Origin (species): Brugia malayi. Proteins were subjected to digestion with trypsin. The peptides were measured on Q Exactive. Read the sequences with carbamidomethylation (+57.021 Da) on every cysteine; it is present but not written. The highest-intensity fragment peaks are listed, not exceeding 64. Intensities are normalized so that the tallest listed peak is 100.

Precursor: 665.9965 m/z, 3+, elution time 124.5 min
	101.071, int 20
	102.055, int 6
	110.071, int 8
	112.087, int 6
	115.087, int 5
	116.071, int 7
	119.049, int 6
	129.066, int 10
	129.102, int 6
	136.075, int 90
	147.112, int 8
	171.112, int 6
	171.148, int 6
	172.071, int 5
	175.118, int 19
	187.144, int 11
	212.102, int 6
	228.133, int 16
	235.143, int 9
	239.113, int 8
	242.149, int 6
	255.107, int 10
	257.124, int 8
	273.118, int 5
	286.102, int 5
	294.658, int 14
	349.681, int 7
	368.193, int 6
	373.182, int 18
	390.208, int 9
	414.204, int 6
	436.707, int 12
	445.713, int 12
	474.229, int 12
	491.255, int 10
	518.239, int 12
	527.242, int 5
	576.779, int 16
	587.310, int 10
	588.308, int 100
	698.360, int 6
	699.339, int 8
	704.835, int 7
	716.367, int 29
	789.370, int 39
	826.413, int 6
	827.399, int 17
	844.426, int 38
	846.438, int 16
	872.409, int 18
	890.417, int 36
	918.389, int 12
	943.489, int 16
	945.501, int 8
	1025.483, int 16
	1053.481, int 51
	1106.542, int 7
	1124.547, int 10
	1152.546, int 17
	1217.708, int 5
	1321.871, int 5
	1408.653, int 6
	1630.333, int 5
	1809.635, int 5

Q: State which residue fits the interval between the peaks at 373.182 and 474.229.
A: Between the peaks lies a gap of 101.047, matching threonine (T), for which the residue mass is 101.048.

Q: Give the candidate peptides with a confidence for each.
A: RTDTISDTYVQQPTSQR - 0.99

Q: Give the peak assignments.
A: Q immonium at 101.071, R-NH3 immonium at 112.087, Y immonium at 136.075, y1 at 175.118, int VQ at 228.133, int QQ at 257.124, y5^2 at 294.658, y6-H2O^2 at 349.681, b3 at 373.182, y3 at 390.208, y7-NH3^2 at 414.204, b8-H2O^2 at 436.707, b8^2 at 445.713, b4 at 474.229, y4 at 491.255, b9-H2O^2 at 518.239, b9^2 at 527.242, b10^2 at 576.779, b5 at 587.310, y5 at 588.308, y6-H2O at 698.360, y6-NH3 at 699.339, b12^2 at 704.835, y6 at 716.367, b7 at 789.370, y7-H2O at 826.413, y7-NH3 at 827.399, y7 at 844.426, b8-H2O at 872.409, b8 at 890.417, y8 at 943.489, a9 at 1025.483, b9 at 1053.481, a10 at 1124.547, b10 at 1152.546, b12 at 1408.653

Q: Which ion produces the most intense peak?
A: m/z 588.308 = y5; the last 5 residues (PTSQR), charge 1+.

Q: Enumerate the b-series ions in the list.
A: b3, b4, b5, b7, b8, b9, b10 and b12.